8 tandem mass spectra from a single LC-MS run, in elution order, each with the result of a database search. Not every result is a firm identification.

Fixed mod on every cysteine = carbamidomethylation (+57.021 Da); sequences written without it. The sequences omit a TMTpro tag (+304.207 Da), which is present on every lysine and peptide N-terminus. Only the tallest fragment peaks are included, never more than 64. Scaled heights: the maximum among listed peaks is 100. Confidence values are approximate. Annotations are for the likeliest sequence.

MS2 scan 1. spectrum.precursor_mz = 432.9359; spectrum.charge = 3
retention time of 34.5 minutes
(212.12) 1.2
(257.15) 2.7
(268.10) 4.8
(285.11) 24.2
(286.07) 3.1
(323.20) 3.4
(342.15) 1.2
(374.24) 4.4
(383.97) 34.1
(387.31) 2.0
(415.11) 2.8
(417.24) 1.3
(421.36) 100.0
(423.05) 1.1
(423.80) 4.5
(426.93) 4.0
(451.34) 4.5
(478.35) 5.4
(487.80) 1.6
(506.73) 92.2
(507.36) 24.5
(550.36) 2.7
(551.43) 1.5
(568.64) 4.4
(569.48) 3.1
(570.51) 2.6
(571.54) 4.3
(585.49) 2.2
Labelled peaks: nothing assigned
Top hit: none found

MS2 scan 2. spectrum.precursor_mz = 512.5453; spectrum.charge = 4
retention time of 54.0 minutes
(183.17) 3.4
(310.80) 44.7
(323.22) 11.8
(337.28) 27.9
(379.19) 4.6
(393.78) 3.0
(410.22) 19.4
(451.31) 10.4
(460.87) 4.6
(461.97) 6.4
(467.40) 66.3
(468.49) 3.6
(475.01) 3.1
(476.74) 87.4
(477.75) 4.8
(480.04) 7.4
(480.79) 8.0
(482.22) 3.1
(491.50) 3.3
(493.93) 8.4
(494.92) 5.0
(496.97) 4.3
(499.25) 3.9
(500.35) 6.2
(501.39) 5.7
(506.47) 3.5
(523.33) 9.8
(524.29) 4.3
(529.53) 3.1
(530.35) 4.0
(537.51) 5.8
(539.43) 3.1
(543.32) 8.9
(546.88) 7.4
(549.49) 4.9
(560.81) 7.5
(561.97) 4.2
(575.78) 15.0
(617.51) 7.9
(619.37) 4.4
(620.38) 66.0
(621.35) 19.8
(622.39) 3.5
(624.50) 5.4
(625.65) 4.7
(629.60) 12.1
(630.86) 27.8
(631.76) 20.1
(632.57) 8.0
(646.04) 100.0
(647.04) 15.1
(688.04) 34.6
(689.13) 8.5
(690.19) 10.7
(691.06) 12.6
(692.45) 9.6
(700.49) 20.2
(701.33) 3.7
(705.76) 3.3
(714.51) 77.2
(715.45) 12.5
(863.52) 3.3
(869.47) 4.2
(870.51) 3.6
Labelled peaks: nothing assigned
Top hit: none found

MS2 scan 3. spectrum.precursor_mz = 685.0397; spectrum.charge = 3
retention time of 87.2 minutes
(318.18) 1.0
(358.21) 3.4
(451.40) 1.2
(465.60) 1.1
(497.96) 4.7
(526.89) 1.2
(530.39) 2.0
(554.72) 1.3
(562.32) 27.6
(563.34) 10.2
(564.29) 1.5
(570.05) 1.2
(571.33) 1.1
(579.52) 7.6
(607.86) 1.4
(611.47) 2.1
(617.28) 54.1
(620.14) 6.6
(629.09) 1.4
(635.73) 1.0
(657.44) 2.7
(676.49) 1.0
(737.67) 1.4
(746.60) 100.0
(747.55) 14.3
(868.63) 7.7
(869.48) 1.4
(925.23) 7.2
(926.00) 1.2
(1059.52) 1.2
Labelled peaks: nothing assigned
Top hit: no peptide assigned

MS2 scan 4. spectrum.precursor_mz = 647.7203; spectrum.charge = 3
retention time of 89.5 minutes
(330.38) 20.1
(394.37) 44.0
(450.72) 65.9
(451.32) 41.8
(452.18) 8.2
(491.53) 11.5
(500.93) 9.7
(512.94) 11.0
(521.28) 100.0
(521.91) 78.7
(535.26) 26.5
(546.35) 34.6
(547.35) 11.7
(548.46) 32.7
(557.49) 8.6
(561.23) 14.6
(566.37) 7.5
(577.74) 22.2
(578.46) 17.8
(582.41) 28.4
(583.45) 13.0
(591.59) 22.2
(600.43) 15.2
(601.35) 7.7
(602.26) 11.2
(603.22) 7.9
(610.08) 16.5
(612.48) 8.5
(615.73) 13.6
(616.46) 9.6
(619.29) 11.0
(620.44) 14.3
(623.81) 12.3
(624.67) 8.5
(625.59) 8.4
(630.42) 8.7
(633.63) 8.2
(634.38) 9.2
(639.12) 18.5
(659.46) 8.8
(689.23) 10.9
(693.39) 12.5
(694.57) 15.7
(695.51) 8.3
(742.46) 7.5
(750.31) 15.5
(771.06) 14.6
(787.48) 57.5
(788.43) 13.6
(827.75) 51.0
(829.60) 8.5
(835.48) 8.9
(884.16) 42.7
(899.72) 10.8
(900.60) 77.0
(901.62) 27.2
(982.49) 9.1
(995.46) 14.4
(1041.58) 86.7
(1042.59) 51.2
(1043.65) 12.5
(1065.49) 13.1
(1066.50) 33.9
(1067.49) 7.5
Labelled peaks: y9 2+ (521.28), b2 (546.35), b2 13C (547.35), y10 2+ (577.74), b8-H2O 2+ (591.59), b8 2+ (600.43), b3 (659.46), y6 (742.46), b11 2+ (771.06), b4 (787.48), b4 13C (788.43), b12 2+ (827.75), y7 (829.60), b13 2+ (884.16), b5 (900.60), b5 13C (901.62), y9 (1041.58), y9 13C (1042.59)
Top hit: LQIQLPDSVNQLLR (very likely)

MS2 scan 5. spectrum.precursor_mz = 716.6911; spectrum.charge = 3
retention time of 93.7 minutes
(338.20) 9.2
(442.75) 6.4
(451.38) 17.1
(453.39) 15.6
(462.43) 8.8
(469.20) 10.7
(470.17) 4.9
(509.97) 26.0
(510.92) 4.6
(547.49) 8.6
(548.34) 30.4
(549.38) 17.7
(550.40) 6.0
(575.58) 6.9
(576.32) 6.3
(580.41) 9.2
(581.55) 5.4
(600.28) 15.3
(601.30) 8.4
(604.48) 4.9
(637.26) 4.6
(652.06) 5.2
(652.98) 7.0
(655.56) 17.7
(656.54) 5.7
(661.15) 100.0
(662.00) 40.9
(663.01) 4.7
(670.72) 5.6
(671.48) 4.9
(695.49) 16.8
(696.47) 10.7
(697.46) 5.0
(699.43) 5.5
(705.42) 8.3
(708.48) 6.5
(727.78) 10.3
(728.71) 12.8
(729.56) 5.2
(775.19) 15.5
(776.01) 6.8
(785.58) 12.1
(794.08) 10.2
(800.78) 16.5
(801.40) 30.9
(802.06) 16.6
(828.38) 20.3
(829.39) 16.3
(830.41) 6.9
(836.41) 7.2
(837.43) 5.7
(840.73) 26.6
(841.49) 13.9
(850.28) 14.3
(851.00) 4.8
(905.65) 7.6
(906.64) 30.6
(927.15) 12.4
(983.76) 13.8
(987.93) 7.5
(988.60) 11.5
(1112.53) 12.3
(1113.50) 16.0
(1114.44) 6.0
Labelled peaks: y2 (338.20), y3 (469.20), b8 2+ (547.49), y4 (600.28), b3 (637.26), b10 2+ (661.15), b12 2+ (775.19), y6 (828.38), b5 (836.41), b13 2+ (840.73), y9 (1112.53)
Top hit: ACTAQSLGNLLDMMYR (near certain)

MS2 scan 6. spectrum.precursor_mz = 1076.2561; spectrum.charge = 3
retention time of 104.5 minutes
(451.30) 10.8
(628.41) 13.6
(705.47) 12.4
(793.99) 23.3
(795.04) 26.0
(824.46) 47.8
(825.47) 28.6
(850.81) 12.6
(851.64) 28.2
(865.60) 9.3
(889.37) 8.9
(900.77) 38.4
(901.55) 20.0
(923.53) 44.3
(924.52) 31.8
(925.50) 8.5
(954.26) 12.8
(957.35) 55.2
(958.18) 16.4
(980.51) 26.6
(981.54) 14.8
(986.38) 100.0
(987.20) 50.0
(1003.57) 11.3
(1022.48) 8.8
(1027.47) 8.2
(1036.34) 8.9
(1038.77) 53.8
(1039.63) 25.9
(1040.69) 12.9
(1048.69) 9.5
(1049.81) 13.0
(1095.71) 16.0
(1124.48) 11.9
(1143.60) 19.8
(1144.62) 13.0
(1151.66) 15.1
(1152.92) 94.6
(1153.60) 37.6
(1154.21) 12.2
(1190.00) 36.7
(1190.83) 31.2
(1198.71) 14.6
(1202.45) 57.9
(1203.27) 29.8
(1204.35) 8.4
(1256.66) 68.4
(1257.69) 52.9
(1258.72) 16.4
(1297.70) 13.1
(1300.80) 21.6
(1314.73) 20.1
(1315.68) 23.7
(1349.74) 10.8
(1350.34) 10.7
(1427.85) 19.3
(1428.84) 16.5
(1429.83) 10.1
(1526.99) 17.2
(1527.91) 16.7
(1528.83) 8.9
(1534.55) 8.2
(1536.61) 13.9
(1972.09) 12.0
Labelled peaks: y5 (628.41), b4 (705.47), y7 (824.46), y7 13C (825.47), b12 2+ (850.81), b5 (865.60), y15 2+ (889.37), b13 2+ (900.77), y8 (923.53), y8 13C (924.52), b14 2+ (957.35), b6 (980.51), b6 13C (981.54), y17 2+ (986.38), b15 2+ (1038.77), y19 2+ (1124.48), b7 (1143.60), b7 13C (1144.62), y10 (1151.66), b17 2+ (1152.92), b18 2+ (1202.45), b8 (1256.66), b8 13C (1257.69), y11-NH3 (1297.70), y11 (1314.73), y12 (1427.85), y12 13C (1428.84), b24 2+ or y13 (1526.99)
Top hit: SVTICDYLPPHLVIYIDVPVPEVQR (near certain)

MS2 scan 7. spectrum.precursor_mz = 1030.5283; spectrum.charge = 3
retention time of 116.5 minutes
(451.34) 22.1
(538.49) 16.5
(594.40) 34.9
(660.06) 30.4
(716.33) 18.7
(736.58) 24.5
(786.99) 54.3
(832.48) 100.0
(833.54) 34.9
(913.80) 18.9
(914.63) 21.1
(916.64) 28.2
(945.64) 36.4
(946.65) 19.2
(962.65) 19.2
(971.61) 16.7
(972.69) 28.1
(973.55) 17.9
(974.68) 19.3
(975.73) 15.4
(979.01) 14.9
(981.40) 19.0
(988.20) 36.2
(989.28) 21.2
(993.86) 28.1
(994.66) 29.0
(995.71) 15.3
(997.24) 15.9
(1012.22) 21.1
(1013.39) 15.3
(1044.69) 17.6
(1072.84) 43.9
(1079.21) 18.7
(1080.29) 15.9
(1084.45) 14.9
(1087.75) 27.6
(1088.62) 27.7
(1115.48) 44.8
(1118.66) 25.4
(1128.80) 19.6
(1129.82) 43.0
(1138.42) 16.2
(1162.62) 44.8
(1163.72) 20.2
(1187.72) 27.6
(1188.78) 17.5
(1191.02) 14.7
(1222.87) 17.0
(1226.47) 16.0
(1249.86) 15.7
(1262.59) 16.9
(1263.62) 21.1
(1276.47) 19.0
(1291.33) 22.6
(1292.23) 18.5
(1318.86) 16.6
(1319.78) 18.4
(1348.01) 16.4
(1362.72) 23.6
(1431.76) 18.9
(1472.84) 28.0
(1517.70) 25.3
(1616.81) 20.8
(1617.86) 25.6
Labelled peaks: y7-NH3 (716.33), b12 2+ (786.99), b15 2+ (914.63), b16-H2O 2+ (979.01), b16 2+ (988.20), y11 (1115.48), b19 2+ (1128.80), b8 (1162.62), b8 13C (1163.72), y12 (1262.59), y15 (1517.70)
Top hit: VSSWGDLLPVLTPSAFPPSTAQDPSES (toss-up)

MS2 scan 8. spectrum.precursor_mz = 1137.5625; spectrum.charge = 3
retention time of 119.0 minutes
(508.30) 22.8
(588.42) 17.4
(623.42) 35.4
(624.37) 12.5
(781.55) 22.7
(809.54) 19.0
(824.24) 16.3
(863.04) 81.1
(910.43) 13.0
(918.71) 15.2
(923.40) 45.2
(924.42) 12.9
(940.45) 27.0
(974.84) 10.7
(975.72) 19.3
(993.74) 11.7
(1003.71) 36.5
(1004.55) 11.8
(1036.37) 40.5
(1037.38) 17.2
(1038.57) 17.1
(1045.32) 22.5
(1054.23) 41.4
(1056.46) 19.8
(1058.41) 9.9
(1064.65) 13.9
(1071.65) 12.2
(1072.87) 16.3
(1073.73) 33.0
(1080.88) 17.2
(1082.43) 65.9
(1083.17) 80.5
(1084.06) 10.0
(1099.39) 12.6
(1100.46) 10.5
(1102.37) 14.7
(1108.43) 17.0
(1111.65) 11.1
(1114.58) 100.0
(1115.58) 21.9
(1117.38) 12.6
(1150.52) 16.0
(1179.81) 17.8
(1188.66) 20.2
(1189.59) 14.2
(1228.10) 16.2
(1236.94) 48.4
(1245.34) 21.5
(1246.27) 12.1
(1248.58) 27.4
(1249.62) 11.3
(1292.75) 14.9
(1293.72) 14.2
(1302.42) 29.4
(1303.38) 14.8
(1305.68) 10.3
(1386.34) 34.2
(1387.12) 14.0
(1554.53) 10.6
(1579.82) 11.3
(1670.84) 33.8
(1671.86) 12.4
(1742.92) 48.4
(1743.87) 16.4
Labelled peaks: nothing assigned
Top hit: no confident match

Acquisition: Taxon: Homo sapiens. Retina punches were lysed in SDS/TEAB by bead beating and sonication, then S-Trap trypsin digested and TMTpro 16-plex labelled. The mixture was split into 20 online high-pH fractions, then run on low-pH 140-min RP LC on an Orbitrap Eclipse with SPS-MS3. Experimental condition: material: retina (macular punch inferior to fovea); mixed in multiplex: post-mortem interval 12 h and 18 h, 7 donors; fraction: high pH fraction 32% acetonitrile. Proteins were proteolysed with trypsin. Acquisition: CID on Orbitrap Eclipse. The fragment scans are low resolution (about ±0.5 m/z).